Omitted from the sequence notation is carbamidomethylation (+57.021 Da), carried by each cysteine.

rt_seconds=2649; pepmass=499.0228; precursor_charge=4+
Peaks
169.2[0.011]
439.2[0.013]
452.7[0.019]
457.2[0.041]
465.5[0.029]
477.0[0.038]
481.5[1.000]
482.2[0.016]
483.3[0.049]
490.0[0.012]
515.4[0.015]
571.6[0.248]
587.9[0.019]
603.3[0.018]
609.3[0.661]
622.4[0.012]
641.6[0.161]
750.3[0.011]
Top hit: APIGRPSPM[Oxidation]SPWGKPTLGK (very likely)
Modified residues: oxidation on M9
Monoisotopic mass: 1992.0615 Da
Matched intensity: 47%
Observed mass: 1992.062 Da
Ions assigned:
* 483.3 = y9-H2O^2
* 571.6 = y16^3
* 609.3 = y11^2 or y17^3
* 641.6 = y18^3

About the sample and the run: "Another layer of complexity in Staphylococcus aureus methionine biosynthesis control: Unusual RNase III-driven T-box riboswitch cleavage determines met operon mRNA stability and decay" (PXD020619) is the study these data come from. Species sampled: Staphylococcus aureus subsp. aureus str. Newman. Recorded for this sample: strain: Newman; material: cells; medium: chemically defined medium without methionine; treatment: methionine addition after methionine deprivation; dose: 10 mM methionine; time: 60 min after methionine addition; method: Orbitrap Elite, label-free. Enzyme: trypsin. Ion dissociation was performed by CID. Fragment m/z values are accurate only to about 0.5.